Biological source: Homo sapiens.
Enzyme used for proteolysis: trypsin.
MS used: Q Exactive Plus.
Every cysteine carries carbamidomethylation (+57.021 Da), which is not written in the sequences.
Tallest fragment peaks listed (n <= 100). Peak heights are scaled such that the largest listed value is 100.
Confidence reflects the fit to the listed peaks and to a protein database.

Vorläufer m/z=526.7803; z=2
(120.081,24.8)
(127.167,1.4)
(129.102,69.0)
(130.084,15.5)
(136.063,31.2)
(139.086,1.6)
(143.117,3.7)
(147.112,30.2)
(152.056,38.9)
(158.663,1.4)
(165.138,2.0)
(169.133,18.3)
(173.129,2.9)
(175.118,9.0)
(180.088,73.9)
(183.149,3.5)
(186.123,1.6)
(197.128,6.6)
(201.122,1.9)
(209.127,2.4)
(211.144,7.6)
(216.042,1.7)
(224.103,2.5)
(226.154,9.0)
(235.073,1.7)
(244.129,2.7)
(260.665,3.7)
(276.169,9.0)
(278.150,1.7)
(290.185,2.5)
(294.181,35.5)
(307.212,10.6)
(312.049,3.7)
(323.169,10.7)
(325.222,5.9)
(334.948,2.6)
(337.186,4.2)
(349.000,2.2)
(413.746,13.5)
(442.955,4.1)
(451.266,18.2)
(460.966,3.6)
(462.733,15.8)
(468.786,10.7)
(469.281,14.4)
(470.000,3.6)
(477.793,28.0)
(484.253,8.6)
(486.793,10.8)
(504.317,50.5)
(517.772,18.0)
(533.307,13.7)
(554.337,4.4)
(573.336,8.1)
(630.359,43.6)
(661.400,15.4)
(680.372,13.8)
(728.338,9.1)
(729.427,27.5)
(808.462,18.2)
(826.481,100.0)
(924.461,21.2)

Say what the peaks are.
147.112 [y_1 +K]; 294.181 [y_2 +F]; 504.317 [y_4 +PL]; 728.338 [y_6 +GS(ph)]; 924.461 [y_8 +PV]; 462.733 [y_8 2+]; 226.154 [b_2 +KP]; 325.222 [b_3 +V]; 129.102 [y_1-H2O]; 130.084 [y_1-NH3]; 276.169 [y_2-H2O]; 573.336 [y_5-H3PO4]; 630.359 [y_6-H3PO4]; 729.427 [y_7-H3PO4]; 826.481 [y_8-H3PO4]; 413.746 [y_8-H3PO4 2+]; 209.127 [b_2-NH3]; 307.212 [b_3-H2O]; 451.266 [b_5-H3PO4]; 661.400 [b_7-H3PO4]; 808.462 [b_8-H3PO4]; 477.793 [p-H3PO4 2+]; 517.772 [p-H2O 2+]; 169.133 [int(PV-CO)]; 183.149 [int(PL-CO)]; 197.128 [int(PV)]; 211.144 [int(PL)]; 120.081 [immonium F]

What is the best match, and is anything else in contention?
KPVGS(ph)PLFK, 0.99